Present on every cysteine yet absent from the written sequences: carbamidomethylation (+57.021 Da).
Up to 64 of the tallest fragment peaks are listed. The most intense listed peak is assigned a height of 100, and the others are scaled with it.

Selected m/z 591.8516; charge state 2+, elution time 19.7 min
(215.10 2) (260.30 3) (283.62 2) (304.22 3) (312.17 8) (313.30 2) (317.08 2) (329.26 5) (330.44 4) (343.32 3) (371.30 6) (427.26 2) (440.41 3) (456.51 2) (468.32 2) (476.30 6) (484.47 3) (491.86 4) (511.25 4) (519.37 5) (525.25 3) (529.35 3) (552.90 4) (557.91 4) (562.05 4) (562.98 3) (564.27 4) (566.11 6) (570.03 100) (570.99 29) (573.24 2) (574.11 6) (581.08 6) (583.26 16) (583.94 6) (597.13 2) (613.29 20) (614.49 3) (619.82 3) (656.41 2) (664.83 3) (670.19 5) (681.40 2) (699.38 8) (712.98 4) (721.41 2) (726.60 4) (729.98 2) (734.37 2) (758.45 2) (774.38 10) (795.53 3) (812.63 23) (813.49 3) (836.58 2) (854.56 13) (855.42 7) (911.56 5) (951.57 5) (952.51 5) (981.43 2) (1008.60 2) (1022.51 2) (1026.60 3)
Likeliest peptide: TIRLELQGPR [99%]
Modifications: none
Elemental formula: C51H91N17O15
Precursor error: +0.5 ppm
Share of listed intensity explained: 29%
Bond coverage: 8 of 9
Neutral mass: 1181.689 Da
Stretches of unproven order: T1-I2
Peak labels:
812.63	y7
613.29	b5
854.56	b7
312.17	y3-NH3
699.38	y6
855.42	b7 13C
371.30	b3
911.56	b8
329.26	y3
951.57	y8-NH3
726.60	b6
795.53	y7-NH3
813.49	y7 13C
343.32	a3
484.47	b4
215.10	b2
1008.60	b9
681.40	y6-H2O
836.58	b7-H2O

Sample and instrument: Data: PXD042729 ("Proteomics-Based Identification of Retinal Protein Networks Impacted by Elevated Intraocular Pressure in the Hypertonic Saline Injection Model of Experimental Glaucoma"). The sample originates from Rattus norvegicus. The study asks how elevated intraocular pressure changes the retina proteome in a rat model of glaucoma. Ocular hypertension was induced in male retired breeder Brown Norway rats by hypertonic saline injection into an episcleral vein, and retinae were collected three weeks later. These were compared with normotensive control retinae by label-free shotgun proteomics, with selected proteins verified by targeted PRM. The sample: strain: Brown Norway; material: retina. The sample was digested using trypsin. Recorded on LTQ Orbitrap Velos. Low-resolution MS/MS; allow 0.5 m/z on fragment masses.